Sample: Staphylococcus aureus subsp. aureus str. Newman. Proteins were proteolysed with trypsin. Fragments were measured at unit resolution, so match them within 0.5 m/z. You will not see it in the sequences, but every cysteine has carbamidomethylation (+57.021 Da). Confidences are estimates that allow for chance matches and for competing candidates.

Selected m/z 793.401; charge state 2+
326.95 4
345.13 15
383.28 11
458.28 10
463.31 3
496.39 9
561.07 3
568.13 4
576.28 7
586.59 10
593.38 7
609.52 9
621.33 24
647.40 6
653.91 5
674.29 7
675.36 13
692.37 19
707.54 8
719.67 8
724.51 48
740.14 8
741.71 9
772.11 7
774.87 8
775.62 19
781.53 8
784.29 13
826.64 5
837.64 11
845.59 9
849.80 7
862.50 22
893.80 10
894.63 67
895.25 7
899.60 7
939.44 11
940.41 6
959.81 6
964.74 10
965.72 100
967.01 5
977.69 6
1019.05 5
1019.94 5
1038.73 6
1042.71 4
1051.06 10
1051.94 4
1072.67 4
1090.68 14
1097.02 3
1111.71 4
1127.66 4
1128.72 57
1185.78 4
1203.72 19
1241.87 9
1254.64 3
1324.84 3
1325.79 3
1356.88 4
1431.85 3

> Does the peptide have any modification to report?
Yes, modified as follows: a heavy SILAC label on K14.

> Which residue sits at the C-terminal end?
It is lysine (K).

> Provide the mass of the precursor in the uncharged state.
1584.787 Da = 2 × (m/z − 1.00728).

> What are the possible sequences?
  NDDLYAGIDLINNK(+8.01) | 0.99

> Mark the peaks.
383.28 is y3 +NNK(+8.01) | 496.39 is y4 +I | 609.52 is y5 +L | 724.51 is y6 +D | 837.64 is y7 +I | 894.63 is y8 +G | 965.72 is y9 +A | 1128.72 is y10 +Y | 1241.87 is y11 +L | 1356.88 is y12 +D | 345.13 is b3 +NDD | 458.28 is b4 +L | 621.33 is b5 +Y | 692.37 is b6 +A | 862.50 is b8 +GI | 1090.68 is b10 +DL | 1203.72 is b11 +I | 1431.85 is b13 +NN | 707.54 is y6-NH3 | 1111.71 is y10-NH3 | 674.29 is b6-H2O | 675.36 is b6-NH3 | 1072.67 is b10-H2O | 1185.78 is b11-H2O | 593.38 is a5 | 784.29 is prec-H2O++

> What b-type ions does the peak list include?
b3, b4, b5, b6, b8, b10, b11 and b13.

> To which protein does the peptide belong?
Ribosome hibernation promotion factor (hpf, Q99VM3), residues 71 to 84.

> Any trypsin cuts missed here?
None present.